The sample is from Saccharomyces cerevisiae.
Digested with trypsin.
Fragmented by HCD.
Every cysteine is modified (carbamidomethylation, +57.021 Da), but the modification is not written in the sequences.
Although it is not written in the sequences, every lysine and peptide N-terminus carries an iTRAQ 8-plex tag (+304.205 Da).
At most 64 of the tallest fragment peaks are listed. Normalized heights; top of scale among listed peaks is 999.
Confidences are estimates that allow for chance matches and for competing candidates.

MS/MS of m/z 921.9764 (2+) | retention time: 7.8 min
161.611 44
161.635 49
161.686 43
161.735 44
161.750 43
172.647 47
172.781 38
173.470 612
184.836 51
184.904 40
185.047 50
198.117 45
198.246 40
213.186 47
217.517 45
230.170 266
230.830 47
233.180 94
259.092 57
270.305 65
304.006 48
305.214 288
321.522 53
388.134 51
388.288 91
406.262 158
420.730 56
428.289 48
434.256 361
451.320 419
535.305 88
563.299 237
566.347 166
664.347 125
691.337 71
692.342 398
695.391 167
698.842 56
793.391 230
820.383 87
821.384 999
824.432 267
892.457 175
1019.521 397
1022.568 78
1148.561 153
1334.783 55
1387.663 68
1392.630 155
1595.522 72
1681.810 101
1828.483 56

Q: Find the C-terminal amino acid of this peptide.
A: Lysine (K).

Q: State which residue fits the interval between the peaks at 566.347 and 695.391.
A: Measured gap 129.044 versus residue mass 129.043: a match to glutamate (E).

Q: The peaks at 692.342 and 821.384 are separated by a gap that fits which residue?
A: It works out to 129.042, which fits glutamate (E) (residue mass 129.043).

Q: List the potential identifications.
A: EEEEVVEEDK
ID confidence: 0.99

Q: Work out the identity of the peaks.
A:
b4	821.384
y1	451.320
b3	692.342
b6	1019.521
b1	434.256
cleaved tag	305.214
y4	824.432
b2	563.299
a4	793.391
y3	695.391
y2	566.347
a1	406.262
b9	1392.630
b7	1148.561
a3	664.347
a2	535.305
y6	1022.568
int(EE)	259.092
int(EEE)	388.134

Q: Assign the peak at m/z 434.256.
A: The annotation at m/z 434.256 is b1, which stands for the first residue (E), charge 1+.

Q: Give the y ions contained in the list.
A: y1, y2, y3, y4 and y6.

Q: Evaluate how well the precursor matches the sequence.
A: The calculated m/z is 921.9751, so the error is +1.4 ppm.

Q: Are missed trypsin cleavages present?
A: None.